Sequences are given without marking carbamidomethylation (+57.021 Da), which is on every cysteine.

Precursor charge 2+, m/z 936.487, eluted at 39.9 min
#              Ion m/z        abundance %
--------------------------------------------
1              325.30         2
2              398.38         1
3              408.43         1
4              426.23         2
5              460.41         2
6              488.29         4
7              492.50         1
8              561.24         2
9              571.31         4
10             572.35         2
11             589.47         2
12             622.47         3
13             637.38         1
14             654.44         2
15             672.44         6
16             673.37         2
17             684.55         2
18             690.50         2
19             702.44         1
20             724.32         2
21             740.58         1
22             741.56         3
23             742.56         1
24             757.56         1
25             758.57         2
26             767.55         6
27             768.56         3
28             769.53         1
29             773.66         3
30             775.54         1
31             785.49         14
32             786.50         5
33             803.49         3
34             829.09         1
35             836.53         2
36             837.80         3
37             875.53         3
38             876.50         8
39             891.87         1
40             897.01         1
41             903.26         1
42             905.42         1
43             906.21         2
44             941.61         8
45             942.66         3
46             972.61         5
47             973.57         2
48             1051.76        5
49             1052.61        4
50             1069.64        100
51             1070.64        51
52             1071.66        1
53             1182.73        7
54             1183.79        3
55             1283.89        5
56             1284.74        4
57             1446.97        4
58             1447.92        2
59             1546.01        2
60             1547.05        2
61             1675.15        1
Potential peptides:
- TPQVYTIPPPREQMSK	firm, 99%
PTMs: none
Formula: C83H134N22O25S
Calculated mass: 1870.9611 Da
Cleavages seen: 9 of 15
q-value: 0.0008
Peaks accounted for: 571.31 b5-H2O; 589.47 b5; 622.47 y5; 672.44 b6-H2O; 690.50 b6; 773.66 y13^2; 785.49 b7-H2O; 803.49 b7; 837.80 y14^2; 875.53 y7; 972.61 y8; 973.57 y8 isotope; 1051.76 y9-H2O; 1069.64 y9; 1070.64 y9 isotope; 1182.73 y10; 1183.79 y10 isotope; 1283.89 y11; 1284.74 y11 isotope; 1446.97 y12; 1447.92 y12 isotope

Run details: Species in the dataset: Mus musculus and Rattus norvegicus. Conditions of this sample: material: brain membrane fraction; treatment: affinity purification with anti-NLGN3; method: Orbitrap Elite, CID top10. Digest: trypsin. MS2 fragmentation method: CID. The fragment scans are low resolution (about ±0.5 m/z).